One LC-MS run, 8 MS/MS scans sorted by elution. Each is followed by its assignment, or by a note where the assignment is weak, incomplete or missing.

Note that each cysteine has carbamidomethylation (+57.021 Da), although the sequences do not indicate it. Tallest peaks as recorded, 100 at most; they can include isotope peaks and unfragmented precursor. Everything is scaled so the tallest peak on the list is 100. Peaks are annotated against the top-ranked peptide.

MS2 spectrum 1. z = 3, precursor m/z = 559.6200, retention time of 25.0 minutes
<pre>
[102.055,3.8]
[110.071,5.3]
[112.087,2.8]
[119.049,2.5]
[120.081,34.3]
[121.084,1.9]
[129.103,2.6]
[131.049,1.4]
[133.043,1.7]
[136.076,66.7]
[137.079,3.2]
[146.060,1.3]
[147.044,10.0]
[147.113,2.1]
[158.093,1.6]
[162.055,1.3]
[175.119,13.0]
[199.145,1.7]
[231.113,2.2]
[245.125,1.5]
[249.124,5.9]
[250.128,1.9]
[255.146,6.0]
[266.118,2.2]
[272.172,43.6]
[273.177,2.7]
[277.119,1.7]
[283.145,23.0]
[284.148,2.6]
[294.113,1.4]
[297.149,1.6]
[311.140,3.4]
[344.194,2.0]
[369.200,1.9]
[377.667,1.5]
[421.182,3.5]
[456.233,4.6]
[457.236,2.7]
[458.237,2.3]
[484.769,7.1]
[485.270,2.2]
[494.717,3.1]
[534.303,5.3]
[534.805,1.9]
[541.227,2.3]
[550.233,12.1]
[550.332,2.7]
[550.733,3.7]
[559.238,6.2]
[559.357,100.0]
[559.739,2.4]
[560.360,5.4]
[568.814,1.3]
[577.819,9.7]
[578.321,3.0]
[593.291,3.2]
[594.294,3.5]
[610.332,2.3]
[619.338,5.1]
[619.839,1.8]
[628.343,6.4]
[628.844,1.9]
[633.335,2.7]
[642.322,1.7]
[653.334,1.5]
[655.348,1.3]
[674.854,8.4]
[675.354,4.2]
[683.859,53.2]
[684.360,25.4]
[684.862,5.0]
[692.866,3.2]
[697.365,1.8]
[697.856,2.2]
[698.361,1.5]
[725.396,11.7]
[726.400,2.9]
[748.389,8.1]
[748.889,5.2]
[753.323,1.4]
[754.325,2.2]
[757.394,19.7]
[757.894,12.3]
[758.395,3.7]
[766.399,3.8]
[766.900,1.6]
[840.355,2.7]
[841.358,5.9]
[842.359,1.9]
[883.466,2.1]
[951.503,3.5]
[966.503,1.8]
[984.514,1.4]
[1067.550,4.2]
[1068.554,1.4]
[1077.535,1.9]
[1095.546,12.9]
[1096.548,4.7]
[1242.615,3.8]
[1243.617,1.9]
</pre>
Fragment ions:
- immonium E, 102.055
- immonium R-NH3, 112.087
- immonium F, 120.081
- immonium F+i, 121.084
- immonium Y, 136.076
- immonium Y+i, 137.079
- y1-NH3, 158.093
- y1, 175.119
- int FE-CO, 249.124
- int FE-CO+i, 250.128
- y2-NH3, 255.146
- y2, 272.172
- y2+i, 273.177
- int FE, 277.119
- a2, 283.145
- a2+i, 284.148
- b2, 311.140
- y9^2, 484.769
- y9^2+i, 485.270
- y10^2, 534.303
- y10^2+i, 534.805
- y11-H2O^2, 568.814
- y11^2, 577.819
- y11^2+i, 578.321
- y6-H2O, 610.332
- y12^2, 619.338
- y12^2+i, 619.839
- y6, 628.343
- y13-H2O^2, 674.854
- y13-H2O^2+i, 675.354
- y13^2, 683.859
- y13^2+i, 684.360
- y13^2+2i, 684.862
- y7, 725.396
- y7+i, 726.400
- y14-H2O^2, 748.389
- y14-H2O^2+i, 748.889
- y14^2, 757.394
- y14^2+i, 757.894
- y14^2+2i, 758.395
- y9-NH3, 951.503
Best candidate: YFET[-18.0106]SVSRPGLGEPR (prob. 50%) or YFETS[-18.0106]VSRPGLGEPR (prob. 40%)

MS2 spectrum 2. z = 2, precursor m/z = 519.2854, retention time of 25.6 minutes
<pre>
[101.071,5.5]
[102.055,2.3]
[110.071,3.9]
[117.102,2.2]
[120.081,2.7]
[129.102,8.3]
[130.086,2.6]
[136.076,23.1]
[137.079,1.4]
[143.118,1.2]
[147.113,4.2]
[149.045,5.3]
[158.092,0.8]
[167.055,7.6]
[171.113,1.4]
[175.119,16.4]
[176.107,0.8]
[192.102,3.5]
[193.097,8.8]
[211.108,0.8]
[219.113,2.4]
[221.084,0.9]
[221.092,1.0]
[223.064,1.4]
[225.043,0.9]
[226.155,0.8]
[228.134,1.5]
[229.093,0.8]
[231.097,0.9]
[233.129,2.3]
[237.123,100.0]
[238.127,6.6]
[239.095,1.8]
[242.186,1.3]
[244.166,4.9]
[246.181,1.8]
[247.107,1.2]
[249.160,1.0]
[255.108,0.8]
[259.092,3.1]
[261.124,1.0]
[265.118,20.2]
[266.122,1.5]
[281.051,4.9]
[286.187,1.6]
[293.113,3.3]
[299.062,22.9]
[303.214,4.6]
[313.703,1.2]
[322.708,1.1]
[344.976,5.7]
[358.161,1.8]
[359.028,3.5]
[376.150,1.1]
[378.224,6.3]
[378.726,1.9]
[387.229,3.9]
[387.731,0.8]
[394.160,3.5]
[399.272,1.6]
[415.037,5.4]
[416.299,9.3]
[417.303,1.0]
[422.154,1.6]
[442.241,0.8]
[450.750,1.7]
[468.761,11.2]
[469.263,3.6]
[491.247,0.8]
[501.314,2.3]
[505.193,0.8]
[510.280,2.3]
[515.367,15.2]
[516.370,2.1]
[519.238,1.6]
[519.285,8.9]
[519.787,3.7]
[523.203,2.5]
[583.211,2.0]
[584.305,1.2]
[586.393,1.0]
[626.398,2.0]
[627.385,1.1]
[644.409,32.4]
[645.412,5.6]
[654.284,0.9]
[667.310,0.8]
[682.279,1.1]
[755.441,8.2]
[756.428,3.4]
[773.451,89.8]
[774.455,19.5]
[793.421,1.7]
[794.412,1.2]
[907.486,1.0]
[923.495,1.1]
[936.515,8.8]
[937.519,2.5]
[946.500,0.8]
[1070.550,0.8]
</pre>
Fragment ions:
- immonium E, 102.055
- immonium Y, 136.076
- immonium Y+i, 137.079
- y1-NH3, 158.092
- y1, 175.119
- int EE-CO, 231.097
- a2, 237.123
- a2+i, 238.127
- int LK, 242.186
- b2-H2O, 247.107
- int EE, 259.092
- b2, 265.118
- b2+i, 266.122
- y2-NH3, 286.187
- int YE, 293.113
- y2, 303.214
- y5-H2O^2, 313.703
- y5^2, 322.708
- int EEV, 358.161
- b3-H2O, 376.150
- y6-H2O^2, 378.224
- y6-H2O^2+i, 378.726
- y6^2, 387.229
- y6^2+i, 387.731
- b3, 394.160
- y3-NH3, 399.272
- y3, 416.299
- y3+i, 417.303
- int YEE, 422.154
- y7^2, 468.761
- y7^2+i, 469.263
- b4-H2O, 505.193
- p-H2O^2, 510.280
- y4, 515.367
- y4+i, 516.370
- p^2, 519.285
- p^2+i, 519.787
- b4, 523.203
- y5-H2O, 626.398
- y5-NH3, 627.385
- y5, 644.409
- y5+i, 645.412
- y6-H2O, 755.441
- y6-NH3, 756.428
- y6, 773.451
- y6+i, 774.455
- y7, 936.515
- y7+i, 937.519
Best candidate: TYEEVLKR (prob. 99%)
Mass error: +0.9 ppm; Intensity explained: 76%; Protein: Inter-alpha-trypsin inhibitor heavy chain H1 (Itih1, Q61702)

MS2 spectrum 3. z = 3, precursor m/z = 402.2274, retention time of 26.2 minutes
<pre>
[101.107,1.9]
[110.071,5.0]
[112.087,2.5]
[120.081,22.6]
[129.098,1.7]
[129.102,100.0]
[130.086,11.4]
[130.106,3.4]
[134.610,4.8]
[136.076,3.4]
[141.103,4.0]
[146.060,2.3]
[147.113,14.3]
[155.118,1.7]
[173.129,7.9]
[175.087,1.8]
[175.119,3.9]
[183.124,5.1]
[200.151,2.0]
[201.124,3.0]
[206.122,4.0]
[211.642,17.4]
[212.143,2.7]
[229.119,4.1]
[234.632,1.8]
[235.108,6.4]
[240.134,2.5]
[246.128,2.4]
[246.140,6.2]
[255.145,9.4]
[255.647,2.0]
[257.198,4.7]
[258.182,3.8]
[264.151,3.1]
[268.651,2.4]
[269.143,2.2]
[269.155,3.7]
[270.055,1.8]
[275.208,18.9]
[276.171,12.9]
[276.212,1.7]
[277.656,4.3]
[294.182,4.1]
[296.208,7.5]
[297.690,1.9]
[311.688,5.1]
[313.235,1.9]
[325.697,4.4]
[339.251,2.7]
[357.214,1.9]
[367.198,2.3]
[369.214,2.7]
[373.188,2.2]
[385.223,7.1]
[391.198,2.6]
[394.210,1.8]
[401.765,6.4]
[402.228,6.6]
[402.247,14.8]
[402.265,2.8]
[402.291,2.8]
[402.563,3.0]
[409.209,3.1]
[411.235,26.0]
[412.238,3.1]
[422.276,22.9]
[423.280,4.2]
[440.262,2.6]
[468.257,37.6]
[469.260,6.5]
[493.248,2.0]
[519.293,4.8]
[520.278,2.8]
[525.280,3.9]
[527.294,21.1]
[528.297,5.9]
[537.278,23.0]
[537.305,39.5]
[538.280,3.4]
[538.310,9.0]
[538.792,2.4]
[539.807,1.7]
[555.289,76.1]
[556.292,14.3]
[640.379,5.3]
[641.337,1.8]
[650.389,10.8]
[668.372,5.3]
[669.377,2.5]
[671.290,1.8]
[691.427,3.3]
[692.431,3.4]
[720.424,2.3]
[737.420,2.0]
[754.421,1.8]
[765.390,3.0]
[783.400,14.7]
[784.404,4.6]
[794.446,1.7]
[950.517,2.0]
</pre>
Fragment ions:
- immonium K, 101.107
- immonium R-NH3, 112.087
- immonium F, 120.081
- y1-H2O, 129.102
- y1-NH3, 130.086
- y1-H2O+i, 130.106
- y1, 147.113
- int SL-CO, 173.129
- b1, 183.124
- int SL, 201.124
- b3^2, 206.122
- y3^2, 211.642
- y3^2+i, 212.143
- int ID, 229.119
- b4^2, 234.632
- y2-H2O, 257.198
- y2-NH3, 258.182
- b5-H2O^2, 269.143
- y4^2, 269.155
- y2, 275.208
- int FK, 276.171
- y2+i, 276.212
- b2, 296.208
- y5^2, 325.697
- y6^2, 369.214
- int DFK, 391.198
- b3-NH3, 394.210
- p^3, 402.228
- b3, 411.235
- b3+i, 412.238
- y3, 422.276
- y3+i, 423.280
- a4, 440.262
- b4, 468.257
- b4+i, 469.260
- y4-H2O, 519.293
- y4-NH3, 520.278
- a5, 527.294
- a5+i, 528.297
- b5-H2O, 537.278
- y4, 537.305
- b5-H2O+i, 538.280
- y4+i, 538.310
- b5, 555.289
- b5+i, 556.292
- a6, 640.379
- y5, 650.389
- b6, 668.372
- b6+i, 669.377
- y6, 737.420
- b7-H2O, 765.390
- b7, 783.400
- b7+i, 784.404
- y7, 794.446
Best candidate: [+26.0157]-RIDGSLDFKK (prob. 90%)
Mass error: -0.7 ppm; Intensity explained: 80%; Protein: Fibrinogen gamma chain (Fgg, Q8VCM7)

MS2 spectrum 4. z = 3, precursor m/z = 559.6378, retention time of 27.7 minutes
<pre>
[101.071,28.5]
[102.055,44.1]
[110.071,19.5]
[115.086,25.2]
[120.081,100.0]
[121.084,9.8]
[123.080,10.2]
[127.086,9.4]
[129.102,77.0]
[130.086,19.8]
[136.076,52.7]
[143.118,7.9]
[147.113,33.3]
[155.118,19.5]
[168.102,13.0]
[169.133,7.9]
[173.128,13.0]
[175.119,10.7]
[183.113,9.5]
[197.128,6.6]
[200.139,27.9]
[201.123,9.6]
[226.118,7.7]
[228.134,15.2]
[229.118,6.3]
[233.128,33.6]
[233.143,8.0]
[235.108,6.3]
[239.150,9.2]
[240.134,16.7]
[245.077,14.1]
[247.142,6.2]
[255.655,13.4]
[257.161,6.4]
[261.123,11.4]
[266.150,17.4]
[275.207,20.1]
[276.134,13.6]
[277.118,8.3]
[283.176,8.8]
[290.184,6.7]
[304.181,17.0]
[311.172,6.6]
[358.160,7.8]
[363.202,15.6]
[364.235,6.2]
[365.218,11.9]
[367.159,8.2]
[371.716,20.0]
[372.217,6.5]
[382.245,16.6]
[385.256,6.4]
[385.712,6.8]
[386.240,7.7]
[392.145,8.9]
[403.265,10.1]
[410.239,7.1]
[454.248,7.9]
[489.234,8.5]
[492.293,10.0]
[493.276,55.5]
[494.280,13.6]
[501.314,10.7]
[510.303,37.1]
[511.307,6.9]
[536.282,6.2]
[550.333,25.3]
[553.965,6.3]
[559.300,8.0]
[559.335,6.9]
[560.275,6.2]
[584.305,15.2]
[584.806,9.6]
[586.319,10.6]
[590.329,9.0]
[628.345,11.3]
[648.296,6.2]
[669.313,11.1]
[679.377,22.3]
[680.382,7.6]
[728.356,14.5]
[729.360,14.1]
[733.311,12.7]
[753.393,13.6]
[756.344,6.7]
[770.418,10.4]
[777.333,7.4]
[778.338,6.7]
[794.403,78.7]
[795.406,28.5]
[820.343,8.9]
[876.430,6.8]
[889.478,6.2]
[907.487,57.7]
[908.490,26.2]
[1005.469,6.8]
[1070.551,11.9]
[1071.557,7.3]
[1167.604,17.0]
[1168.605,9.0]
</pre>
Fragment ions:
- immonium Q, 101.071
- immonium E, 102.055
- immonium F, 120.081
- immonium F+i, 121.084
- a1, 127.086
- y1-H2O, 129.102
- y1-NH3, 130.086
- immonium Y, 136.076
- y1, 147.113
- b3-NH3^2, 183.113
- int VQ-CO, 200.139
- int LD-CO, 201.123
- int QP, 226.118
- int VQ, 228.134
- int LD, 229.118
- int PY-CO, 233.128
- int DE, 245.077
- b4-NH3^2, 247.142
- b4^2, 255.655
- int QK, 257.161
- int PY, 261.123
- b2-NH3, 266.150
- y2, 275.207
- int FQ, 276.134
- int EF, 277.118
- b2, 283.176
- b5^2, 304.181
- int LDE, 358.160
- b3-H2O, 364.235
- b3-NH3, 365.218
- b3, 382.245
- y3-H2O, 385.256
- b6^2, 385.712
- y3-NH3, 386.240
- int DEF, 392.145
- y3, 403.265
- y7^2, 454.248
- int PYLD, 489.234
- b4-H2O, 492.293
- b4-NH3, 493.276
- b4-NH3+i, 494.280
- b4, 510.303
- b4+i, 511.307
- y4, 550.333
- p-NH3^3, 553.965
- y9^2, 584.305
- y9^2+i, 584.806
- b5-NH3, 590.329
- y5, 679.377
- y5+i, 680.382
- b6-NH3, 753.393
- b6, 770.418
- y6, 794.403
- y6+i, 795.406
- y7-H2O, 889.478
- y7, 907.487
- y7+i, 908.490
- y8, 1070.551
- y8+i, 1071.557
- y9, 1167.604
- y9+i, 1168.605
Best candidate: [+26.0157]-QKVQPYLDEFQKK (prob. 80%) or something else (prob. 20%)

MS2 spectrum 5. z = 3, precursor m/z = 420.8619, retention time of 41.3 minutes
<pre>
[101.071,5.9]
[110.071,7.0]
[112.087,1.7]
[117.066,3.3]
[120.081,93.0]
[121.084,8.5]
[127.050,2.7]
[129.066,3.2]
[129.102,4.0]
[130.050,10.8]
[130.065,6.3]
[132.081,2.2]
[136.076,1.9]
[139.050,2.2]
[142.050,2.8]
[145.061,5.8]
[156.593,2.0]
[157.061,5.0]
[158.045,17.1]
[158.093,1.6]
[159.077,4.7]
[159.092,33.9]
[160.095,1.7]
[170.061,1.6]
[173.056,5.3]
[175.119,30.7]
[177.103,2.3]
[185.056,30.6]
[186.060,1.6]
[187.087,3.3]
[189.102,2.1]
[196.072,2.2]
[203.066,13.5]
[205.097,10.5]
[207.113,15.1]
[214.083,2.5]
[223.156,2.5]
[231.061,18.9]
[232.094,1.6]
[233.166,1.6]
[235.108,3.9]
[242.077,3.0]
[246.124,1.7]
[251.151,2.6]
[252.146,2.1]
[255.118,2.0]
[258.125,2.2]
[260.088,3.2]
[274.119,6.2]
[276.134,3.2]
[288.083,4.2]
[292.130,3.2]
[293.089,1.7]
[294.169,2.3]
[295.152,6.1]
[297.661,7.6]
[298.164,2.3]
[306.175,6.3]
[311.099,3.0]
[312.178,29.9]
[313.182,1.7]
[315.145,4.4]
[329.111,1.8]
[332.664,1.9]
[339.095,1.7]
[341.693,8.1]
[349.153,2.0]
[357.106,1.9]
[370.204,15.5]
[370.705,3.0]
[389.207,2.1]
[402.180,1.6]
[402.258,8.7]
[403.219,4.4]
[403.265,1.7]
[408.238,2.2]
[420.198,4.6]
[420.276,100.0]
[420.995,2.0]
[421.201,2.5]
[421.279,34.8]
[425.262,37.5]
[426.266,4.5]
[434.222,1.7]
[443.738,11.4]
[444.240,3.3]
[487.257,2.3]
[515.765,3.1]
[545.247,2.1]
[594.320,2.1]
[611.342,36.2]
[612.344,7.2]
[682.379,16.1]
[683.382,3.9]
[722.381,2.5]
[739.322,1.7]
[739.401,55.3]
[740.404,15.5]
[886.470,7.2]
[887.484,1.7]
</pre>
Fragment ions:
- int GA-CO, 101.071
- immonium H, 110.071
- immonium R-NH3, 112.087
- int GS-CO, 117.066
- immonium F, 120.081
- immonium F+i, 121.084
- int GS-H2O, 127.050
- int GA, 129.066
- int GS, 145.061
- y2^2, 156.593
- y1-NH3, 158.093
- immonium W, 159.092
- immonium W+i, 160.095
- int DG, 173.056
- y1, 175.119
- int FG-CO, 177.103
- a2, 203.066
- int FG, 205.097
- int SF-CO, 207.113
- int LH-CO, 223.156
- b2, 231.061
- int SF, 235.108
- int LH, 251.151
- int AW, 258.125
- a3, 260.088
- int GSF-H2O, 274.119
- int FGA, 276.134
- b3, 288.083
- int GSF, 292.130
- y2-H2O, 294.169
- y2-NH3, 295.152
- y4-NH3^2, 297.661
- y4-NH3^2+i, 298.164
- y4^2, 306.175
- y2, 312.178
- y2+i, 313.182
- int GAW, 315.145
- y5^2, 341.693
- int GSFG, 349.153
- b4-H2O, 357.106
- y6^2, 370.204
- y6^2+i, 370.705
- y3-NH3, 408.238
- y3, 425.262
- y3+i, 426.266
- y7^2, 443.738
- y7^2+i, 444.240
- y8^2, 487.257
- y9^2, 515.765
- y4-NH3, 594.320
- y4, 611.342
- y4+i, 612.344
- y5, 682.379
- y5+i, 683.382
- y6-NH3, 722.381
- y6, 739.401
- y6+i, 740.404
- y7, 886.470
Best candidate: N[+0.9840]DGSFGAWLHR (prob. 98%)
Mass error: -3.5 ppm; Intensity explained: 67%; Protein: Complement C4-B (C4b, P01029)

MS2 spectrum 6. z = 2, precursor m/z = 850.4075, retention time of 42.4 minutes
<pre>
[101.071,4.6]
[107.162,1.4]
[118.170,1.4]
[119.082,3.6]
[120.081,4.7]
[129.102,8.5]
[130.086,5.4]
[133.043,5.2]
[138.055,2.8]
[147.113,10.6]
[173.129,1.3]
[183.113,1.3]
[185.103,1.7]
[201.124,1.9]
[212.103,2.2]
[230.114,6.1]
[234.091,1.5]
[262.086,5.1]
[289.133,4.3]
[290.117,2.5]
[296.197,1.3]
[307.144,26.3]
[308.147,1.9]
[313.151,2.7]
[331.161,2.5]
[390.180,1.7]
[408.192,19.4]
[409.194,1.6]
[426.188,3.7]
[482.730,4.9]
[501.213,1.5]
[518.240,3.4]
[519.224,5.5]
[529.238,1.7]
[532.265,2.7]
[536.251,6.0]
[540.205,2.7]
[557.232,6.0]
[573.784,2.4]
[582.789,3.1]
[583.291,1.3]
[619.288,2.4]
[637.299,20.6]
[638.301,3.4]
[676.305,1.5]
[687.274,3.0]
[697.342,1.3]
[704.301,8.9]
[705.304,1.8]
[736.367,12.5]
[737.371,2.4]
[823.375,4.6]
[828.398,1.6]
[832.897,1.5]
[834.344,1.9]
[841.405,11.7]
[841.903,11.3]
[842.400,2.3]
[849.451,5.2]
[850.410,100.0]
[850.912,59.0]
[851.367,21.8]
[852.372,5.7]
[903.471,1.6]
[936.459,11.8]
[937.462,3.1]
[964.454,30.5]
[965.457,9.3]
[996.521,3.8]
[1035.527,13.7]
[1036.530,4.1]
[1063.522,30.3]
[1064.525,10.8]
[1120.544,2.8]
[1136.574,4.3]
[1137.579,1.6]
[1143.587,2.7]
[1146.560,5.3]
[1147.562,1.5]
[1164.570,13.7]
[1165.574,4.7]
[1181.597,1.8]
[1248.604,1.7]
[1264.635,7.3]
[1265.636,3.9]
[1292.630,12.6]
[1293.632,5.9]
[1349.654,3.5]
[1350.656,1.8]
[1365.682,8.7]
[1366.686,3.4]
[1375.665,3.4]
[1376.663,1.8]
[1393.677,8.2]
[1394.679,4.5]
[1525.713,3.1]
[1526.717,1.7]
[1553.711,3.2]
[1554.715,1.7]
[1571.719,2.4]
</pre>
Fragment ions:
- immonium Q, 101.071
- immonium F, 120.081
- y1-H2O, 129.102
- y1-NH3, 130.086
- immonium C(cam), 133.043
- y1, 147.113
- int VT-CO, 173.129
- int VT-H2O, 183.113
- b1, 185.103
- int VT, 201.124
- int TQ-H2O, 212.103
- int TQ, 230.114
- int TC-CO, 234.091
- int TC, 262.086
- y2-H2O, 289.133
- y2-NH3, 290.117
- y2, 307.144
- y2+i, 308.147
- int TQT-H2O, 313.151
- int TQT, 331.161
- y3-H2O, 390.180
- y3, 408.192
- y3+i, 409.194
- b6^2, 426.188
- b7^2, 482.730
- y4-H2O, 518.240
- y4-NH3, 519.224
- a4, 529.238
- b8^2, 532.265
- y4, 536.251
- b4-NH3, 540.205
- b4, 557.232
- b9-H2O^2, 573.784
- b9^2, 582.789
- b9^2+i, 583.291
- y5-H2O, 619.288
- y5, 637.299
- y5+i, 638.301
- a5, 676.305
- b5-NH3, 687.274
- b11^2, 697.342
- b5, 704.301
- b5+i, 705.304
- y6, 736.367
- y6+i, 737.371
- b6-NH3, 834.344
- p-H2O^2, 841.405
- p-H2O^2+i, 841.903
- p-H2O^2+2i, 842.400
- p^2, 850.410
- p^2+i, 850.912
- a7, 936.459
- a7+i, 937.462
- b7, 964.454
- b7+i, 965.457
- y8, 996.521
- a8, 1035.527
- a8+i, 1036.530
- b8, 1063.522
- b8+i, 1064.525
- a9, 1136.574
- a9+i, 1137.579
- y9, 1143.587
- b9-H2O, 1146.560
- b9-H2O+i, 1147.562
- b9, 1164.570
- b9+i, 1165.574
- a10, 1264.635
- a10+i, 1265.636
- b10, 1292.630
- b10+i, 1293.632
- a11, 1365.682
- a11+i, 1366.686
- b11-H2O, 1375.665
- b11-H2O+i, 1376.663
- b11, 1393.677
- b11+i, 1394.679
- a12, 1525.713
- a12+i, 1526.717
- b12, 1553.711
- b12+i, 1554.715
Best candidate: [+27.9949]-RENEFFIVTQTCK (prob. 85%) or something else (prob. 15%)
Mass error: -1.8 ppm; Intensity explained: 90%; Protein: Kininogen-1 (Kng1, O08677)

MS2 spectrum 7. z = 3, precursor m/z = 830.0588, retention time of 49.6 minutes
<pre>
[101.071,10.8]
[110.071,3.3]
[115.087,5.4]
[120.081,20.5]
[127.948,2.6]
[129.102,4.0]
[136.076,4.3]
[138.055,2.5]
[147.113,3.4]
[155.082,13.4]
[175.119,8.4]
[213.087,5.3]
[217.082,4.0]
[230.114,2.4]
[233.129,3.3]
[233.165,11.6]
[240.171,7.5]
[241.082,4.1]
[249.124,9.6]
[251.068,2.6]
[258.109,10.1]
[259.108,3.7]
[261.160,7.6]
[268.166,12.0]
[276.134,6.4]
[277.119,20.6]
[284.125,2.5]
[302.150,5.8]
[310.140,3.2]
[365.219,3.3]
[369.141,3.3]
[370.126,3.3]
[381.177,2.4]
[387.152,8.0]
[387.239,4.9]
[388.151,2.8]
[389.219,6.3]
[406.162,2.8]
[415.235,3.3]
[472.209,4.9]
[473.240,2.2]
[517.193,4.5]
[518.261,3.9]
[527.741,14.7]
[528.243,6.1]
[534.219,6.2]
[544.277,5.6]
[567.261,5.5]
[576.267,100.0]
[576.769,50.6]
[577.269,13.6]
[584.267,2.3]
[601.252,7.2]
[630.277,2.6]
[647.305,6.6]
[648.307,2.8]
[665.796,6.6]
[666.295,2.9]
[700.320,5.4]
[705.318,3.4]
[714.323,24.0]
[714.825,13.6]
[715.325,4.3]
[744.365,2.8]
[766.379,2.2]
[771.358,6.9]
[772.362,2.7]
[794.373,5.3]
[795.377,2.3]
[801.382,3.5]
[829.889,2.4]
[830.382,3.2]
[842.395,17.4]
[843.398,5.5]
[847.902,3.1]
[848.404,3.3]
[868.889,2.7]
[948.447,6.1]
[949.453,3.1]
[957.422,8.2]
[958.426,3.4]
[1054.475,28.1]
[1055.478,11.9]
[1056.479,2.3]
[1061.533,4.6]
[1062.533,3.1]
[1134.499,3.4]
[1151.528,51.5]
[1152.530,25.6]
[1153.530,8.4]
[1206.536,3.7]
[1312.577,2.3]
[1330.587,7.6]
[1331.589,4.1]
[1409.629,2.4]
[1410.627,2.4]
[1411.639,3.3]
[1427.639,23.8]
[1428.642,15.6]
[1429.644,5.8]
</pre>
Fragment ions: none made
Best candidate: not identified

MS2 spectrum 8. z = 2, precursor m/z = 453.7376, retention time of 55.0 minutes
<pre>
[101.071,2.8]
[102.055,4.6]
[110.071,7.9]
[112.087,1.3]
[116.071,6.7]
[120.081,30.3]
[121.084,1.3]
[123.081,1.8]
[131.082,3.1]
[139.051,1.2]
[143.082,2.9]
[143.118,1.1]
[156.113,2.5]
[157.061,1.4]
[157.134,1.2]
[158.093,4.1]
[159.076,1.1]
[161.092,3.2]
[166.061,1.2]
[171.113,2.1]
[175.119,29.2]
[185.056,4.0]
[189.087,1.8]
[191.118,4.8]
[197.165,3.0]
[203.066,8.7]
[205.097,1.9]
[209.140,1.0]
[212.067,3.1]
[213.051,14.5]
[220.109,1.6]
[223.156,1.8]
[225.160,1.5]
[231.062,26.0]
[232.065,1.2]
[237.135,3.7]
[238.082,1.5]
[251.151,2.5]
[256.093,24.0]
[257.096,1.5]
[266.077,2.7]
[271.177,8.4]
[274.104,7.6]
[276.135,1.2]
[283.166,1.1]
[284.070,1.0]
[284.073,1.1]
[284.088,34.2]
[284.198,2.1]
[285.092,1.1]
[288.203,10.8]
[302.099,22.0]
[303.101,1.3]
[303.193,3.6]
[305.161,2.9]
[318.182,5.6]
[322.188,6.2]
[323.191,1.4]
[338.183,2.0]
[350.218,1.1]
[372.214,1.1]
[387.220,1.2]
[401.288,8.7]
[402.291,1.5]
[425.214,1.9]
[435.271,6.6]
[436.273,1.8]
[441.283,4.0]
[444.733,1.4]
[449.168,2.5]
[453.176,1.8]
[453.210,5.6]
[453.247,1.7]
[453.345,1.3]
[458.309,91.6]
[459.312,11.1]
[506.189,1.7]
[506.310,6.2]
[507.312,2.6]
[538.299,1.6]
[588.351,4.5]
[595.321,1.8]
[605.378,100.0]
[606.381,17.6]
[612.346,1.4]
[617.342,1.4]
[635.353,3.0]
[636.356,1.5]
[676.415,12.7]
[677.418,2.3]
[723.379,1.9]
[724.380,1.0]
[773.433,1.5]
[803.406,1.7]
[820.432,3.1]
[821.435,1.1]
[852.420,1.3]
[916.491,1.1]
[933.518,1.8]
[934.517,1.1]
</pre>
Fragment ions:
- immonium R-NH3, 112.087
- immonium F, 120.081
- immonium F+i, 121.084
- int SA-CO, 131.082
- int GL-CO, 143.118
- y1-NH3, 158.093
- int SA, 159.076
- int GL, 171.113
- y1, 175.119
- a2, 203.066
- int FG, 205.097
- b2-H2O, 213.051
- b2, 231.062
- b2+i, 232.065
- y2-NH3, 271.177
- a3, 274.104
- int AFG, 276.135
- b3-H2O, 284.088
- int GLL, 284.198
- b3-H2O+i, 285.092
- y2, 288.203
- b3, 302.099
- b3+i, 303.101
- y5^2, 303.193
- int FGL, 318.182
- y3, 401.288
- y3+i, 402.291
- y4-NH3, 441.283
- p-H2O^2, 444.733
- b4, 449.168
- y4, 458.309
- y4+i, 459.312
- b5, 506.189
- y5-NH3, 588.351
- y5, 605.378
- y5+i, 606.381
- y6, 676.415
- y6+i, 677.418
Best candidate: [+27.9949]-DSAFGLLR (prob. 65%) or DS[+27.9949]AFGLLR (prob. 20%)
Protein: Serotransferrin (Tf, Q921I1)

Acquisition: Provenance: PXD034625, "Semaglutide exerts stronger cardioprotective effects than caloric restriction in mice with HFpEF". The sample was taken from Mus musculus. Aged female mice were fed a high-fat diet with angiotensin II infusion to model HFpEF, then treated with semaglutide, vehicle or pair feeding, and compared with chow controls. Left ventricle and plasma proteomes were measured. The sample: material: blood plasma. Digestion: trypsin. Fragment ions were generated by HCD.